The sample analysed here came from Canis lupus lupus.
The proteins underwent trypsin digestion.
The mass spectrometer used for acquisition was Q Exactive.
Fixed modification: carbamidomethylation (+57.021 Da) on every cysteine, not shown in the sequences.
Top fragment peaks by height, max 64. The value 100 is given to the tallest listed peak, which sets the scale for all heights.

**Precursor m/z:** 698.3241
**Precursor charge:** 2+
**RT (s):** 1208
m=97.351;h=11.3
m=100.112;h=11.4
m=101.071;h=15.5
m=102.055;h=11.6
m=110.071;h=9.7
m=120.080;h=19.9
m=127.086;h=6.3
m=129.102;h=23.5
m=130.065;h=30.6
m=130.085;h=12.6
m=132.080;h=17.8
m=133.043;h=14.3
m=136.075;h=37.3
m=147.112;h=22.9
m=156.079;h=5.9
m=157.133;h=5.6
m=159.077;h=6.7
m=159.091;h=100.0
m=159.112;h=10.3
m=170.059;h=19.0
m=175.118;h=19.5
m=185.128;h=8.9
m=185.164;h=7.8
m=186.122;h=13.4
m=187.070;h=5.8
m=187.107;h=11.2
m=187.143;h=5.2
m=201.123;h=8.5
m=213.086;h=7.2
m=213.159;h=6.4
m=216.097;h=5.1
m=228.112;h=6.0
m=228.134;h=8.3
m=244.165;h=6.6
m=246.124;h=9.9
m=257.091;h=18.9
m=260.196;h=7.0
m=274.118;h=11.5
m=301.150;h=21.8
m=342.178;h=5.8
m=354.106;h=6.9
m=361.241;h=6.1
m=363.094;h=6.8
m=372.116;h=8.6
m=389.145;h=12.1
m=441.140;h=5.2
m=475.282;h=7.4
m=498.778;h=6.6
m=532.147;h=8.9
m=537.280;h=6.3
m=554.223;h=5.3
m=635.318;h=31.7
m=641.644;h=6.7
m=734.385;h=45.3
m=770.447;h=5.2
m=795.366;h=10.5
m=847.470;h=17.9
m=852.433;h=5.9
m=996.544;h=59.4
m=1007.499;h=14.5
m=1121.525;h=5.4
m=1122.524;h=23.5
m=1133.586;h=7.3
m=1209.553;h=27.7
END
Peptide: WSDCIVCNTLK [0.99]
PTMs: only the fixed ones
Formula: C59H94N16O19S2
Precursor error: +1.0 ppm
Explained intensity: 43%
Bond coverage: 10 of 10
Observed mass: 1394.634 Da
Residues the ladder does not order: none
Annotated peaks: y1-H2O at 129.102; y1-NH3 at 130.085; Imm-C(cam) at 133.043; y1 at 147.112; Imm-W at 159.091; a2 at 246.124; y2 at 260.196; b2 at 274.118; y3 at 361.241; int SDC at 363.094; b3 at 389.145; y4 at 475.282; y5 at 635.318; y6 at 734.385; y7 at 847.470; y8 at 1007.499; y9 at 1122.524; y10 at 1209.553